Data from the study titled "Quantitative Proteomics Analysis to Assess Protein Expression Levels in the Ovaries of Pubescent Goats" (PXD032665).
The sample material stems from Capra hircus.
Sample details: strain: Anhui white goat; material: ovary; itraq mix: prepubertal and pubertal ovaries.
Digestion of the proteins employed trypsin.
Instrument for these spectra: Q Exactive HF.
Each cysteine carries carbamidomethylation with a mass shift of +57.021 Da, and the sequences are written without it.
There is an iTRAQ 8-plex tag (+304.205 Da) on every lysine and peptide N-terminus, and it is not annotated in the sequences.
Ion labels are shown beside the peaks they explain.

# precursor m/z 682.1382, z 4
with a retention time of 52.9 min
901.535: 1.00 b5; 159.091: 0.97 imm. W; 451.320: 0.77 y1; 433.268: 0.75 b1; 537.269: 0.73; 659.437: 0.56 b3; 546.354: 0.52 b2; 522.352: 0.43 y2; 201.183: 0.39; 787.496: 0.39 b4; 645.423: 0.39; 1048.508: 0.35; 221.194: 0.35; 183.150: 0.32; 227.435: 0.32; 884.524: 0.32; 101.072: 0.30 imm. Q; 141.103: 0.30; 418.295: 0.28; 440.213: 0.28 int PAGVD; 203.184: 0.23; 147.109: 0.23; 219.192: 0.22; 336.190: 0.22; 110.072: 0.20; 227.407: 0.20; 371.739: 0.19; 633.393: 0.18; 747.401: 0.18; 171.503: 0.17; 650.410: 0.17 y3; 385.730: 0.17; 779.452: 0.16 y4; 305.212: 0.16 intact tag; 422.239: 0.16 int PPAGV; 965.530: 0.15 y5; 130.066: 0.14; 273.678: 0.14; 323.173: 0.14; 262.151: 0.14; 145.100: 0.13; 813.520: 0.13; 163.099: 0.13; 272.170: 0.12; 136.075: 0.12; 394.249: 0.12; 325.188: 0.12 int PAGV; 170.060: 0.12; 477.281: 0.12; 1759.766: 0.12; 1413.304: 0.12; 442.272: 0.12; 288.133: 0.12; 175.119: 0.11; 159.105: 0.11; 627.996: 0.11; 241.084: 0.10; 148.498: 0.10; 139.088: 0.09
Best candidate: QLLQNPPAGVDPIIWEQAK (prob. 0.99)
Chemical formula: C111[13C]14H201N31[15N]2O34 | Cleavages seen: 10 of 18 | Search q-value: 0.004 | Order not shown by the fragments: P6-I14